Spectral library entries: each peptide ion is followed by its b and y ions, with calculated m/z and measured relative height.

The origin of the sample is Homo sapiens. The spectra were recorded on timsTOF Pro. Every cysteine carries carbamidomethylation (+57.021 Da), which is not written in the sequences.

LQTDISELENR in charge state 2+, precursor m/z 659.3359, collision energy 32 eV
242.150	100	b2
343.198	71	b3
458.225	38	b4
531.289	25	y4
660.331	28	y5
747.363	93	y6
860.447	29	y7
975.474	45	y8
1076.522	56	y9
1204.580	11	y10

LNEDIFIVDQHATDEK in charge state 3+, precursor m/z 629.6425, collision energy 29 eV
276.155	100	y2
357.177	54	b3
391.182	40	y3
472.209	40	y8++
492.230	36	y4
563.267	51	y5
585.288	31	b5
651.820	41	y11++
700.326	64	y6
708.362	41	y12++
732.356	38	b6
806.386	55	b14++
828.385	12	y7
887.418	46	y15++
943.412	31	y8
1042.480	28	y9

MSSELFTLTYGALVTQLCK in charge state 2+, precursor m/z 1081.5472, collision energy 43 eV
307.143	45	y2
420.228	58	y3
548.238	100	b5
548.286	53	y4
649.334	46	y5
695.307	82	b6
748.402	27	y6
796.355	37	b7
861.486	53	y7
909.439	51	b8
932.523	52	y8
989.545	29	y9
1010.486	55	b9
1152.608	15	y10
1253.656	52	y11
1366.740	60	y12
1513.761	34	b14